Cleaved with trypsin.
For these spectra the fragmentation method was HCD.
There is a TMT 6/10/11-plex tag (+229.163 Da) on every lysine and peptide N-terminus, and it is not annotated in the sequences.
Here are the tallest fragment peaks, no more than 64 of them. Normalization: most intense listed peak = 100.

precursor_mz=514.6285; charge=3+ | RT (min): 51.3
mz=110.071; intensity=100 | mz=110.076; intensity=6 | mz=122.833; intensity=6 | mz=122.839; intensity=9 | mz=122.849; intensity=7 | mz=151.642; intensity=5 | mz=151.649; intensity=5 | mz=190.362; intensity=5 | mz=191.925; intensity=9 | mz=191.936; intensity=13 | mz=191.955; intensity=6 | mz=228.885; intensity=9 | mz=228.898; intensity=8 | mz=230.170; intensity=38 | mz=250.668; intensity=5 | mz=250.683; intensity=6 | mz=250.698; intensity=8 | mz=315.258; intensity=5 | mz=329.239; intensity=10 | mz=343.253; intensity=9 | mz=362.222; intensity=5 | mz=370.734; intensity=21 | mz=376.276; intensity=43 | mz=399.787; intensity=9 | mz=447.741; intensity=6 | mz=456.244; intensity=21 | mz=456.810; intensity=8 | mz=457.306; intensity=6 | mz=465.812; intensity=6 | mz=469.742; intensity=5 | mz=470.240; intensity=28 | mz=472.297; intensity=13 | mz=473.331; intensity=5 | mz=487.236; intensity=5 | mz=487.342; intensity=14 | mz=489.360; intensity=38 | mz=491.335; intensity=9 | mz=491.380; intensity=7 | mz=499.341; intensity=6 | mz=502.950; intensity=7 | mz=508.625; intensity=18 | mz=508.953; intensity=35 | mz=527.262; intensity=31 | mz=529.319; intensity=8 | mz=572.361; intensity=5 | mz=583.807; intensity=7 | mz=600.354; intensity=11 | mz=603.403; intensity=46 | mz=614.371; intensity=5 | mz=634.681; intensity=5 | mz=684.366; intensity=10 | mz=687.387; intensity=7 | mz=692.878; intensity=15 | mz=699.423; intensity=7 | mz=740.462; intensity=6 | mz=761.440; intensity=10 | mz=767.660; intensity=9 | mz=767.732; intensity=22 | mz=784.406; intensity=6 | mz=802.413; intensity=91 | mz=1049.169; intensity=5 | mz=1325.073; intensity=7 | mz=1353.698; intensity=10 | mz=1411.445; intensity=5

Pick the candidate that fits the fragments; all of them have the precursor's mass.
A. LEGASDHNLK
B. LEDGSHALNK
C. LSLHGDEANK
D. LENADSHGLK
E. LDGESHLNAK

A = LEGASDHNLK. Matched b and y ion counts: 14 for A, 6 for B, 3 for C, 6 for D and 3 for E.

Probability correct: 99%
Peak annotations:
y1: 376.276
y2: 489.360
y3: 603.403
y4: 740.462
y4++: 370.734
b1: 343.253
b2: 472.297
b3: 529.319
b4: 600.354
b5: 687.387
b6: 802.413
b7++: 470.240
b8++: 527.262
b9++: 583.807
y4-NH3++: 362.222
b6-H2O: 784.406
a1: 315.258
a4: 572.361
precursor-H2O+++: 508.625
precursor-NH3+++: 508.953
immonium H: 110.071
intact tag: 230.170